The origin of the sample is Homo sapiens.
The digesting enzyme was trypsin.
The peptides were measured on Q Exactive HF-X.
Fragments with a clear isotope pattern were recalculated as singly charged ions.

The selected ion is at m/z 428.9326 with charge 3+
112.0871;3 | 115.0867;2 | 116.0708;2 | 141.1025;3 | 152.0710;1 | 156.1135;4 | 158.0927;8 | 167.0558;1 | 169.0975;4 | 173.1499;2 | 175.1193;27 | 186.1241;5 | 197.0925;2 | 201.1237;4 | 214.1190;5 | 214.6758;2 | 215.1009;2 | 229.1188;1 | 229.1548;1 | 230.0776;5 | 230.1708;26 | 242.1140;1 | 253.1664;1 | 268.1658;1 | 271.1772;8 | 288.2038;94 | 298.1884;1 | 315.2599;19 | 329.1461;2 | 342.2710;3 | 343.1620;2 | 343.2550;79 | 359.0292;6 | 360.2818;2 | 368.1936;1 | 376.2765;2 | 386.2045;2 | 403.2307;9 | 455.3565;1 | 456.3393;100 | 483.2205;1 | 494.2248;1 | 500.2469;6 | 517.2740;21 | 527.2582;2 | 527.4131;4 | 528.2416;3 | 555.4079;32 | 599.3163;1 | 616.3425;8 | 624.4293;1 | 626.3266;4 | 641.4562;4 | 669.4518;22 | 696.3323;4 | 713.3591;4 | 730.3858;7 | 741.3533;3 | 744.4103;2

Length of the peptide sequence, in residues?
9 amino acid residues.

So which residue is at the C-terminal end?
Residue: arginine (R).

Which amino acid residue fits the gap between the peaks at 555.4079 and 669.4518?
Gap of 114.0439 observed, consistent with residue mass 114.0429 for asparagine (N).

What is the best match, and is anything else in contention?
[TMT6plex]-LIVNVNDLR
Conf.: 99%

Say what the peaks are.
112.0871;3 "immonium R-NH3" | 115.0867;2 "unknown" | 116.0708;2 "unknown" | 141.1025;3 "unknown" | 152.0710;1 "unknown" | 156.1135;4 "unknown" | 158.0927;8 "y1-NH3" | 167.0558;1 "unknown" | 169.0975;4 "unknown" | 173.1499;2 "unknown" | 175.1193;27 "y1" | 186.1241;5 "internal VN-CO" | 197.0925;2 "unknown" | 201.1237;4 "internal DL-CO" | 214.1190;5 "internal VN" | 214.6758;2 "unknown" | 215.1009;2 "unknown" | 229.1188;1 "internal DL" | 229.1548;1 "unknown" | 230.0776;5 "internal ND" | 230.1708;26 "cleaved tag" | 242.1140;1 "unknown" | 253.1664;1 "unknown" | 268.1658;1 "unknown" | 271.1772;8 "y2-NH3" | 288.2038;94 "y2" | 298.1884;1 "unknown" | 315.2599;19 "a1" | 329.1461;2 "internal VND" | 342.2710;3 "unknown" | 343.1620;2 "internal NDL" | 343.2550;79 "b1" | 359.0292;6 "unknown" | 360.2818;2 "unknown" | 368.1936;1 "unknown" | 376.2765;2 "unknown" | 386.2045;2 "y3-NH3" | 403.2307;9 "y3" | 455.3565;1 "unknown" | 456.3393;100 "b2" | 483.2205;1 "unknown" | 494.2248;1 "unknown" | 500.2469;6 "y4-NH3" | 517.2740;21 "y4" | 527.2582;2 "unknown" | 527.4131;4 "a3" | 528.2416;3 "unknown" | 555.4079;32 "b3" | 599.3163;1 "y5-NH3" | 616.3425;8 "y5" | 624.4293;1 "unknown" | 626.3266;4 "unknown" | 641.4562;4 "a4" | 669.4518;22 "b4" | 696.3323;4 "unknown" | 713.3591;4 "y6-NH3" | 730.3858;7 "y6" | 741.3533;3 "unknown" | 744.4103;2 "unknown"

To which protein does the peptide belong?
DNA replication licensing factor MCM3 (MCM3, P25205), residues 47 to 55.

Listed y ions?
y1, y2, y3, y4, y5 and y6.